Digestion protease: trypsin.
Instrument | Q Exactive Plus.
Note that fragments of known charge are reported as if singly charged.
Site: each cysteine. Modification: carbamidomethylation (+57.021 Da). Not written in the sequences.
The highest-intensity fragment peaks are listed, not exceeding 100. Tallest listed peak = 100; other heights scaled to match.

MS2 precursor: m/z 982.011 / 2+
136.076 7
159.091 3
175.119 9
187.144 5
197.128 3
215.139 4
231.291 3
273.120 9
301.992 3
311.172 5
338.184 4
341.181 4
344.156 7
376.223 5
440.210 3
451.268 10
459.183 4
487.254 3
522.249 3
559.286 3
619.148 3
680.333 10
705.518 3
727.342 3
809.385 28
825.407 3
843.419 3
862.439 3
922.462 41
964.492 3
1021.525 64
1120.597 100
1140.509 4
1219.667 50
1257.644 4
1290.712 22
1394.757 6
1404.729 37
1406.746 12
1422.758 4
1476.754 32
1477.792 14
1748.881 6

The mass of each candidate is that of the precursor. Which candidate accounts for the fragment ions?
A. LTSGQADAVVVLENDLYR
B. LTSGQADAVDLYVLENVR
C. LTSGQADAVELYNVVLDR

Chosen: A (LTSGQADAVVVLENDLYR). Ion matches (b and y): 15 for A, 9 for B and 9 for C.

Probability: 99%
Ion assignments:
1120.597 → y_9+
1021.525 → y_8+
1219.667 → y_10+
922.462 → y_7+
1476.754 → y_13+
809.385 → y_6+
1290.712 → y_11+
680.333 → y_5+
451.268 → y_3+
175.119 → y_1+
273.120 → int(SGQ)
344.156 → int(SGQA)
136.076 → immonium Y
1748.881 → y_16+
187.144 → a_2+
341.181 → b_4-H2O+
215.139 → b_2+
338.184 → y_2+
487.254 → b_5+
197.128 → b_2-H2O+
825.407 → b_9-H2O+
843.419 → b_9+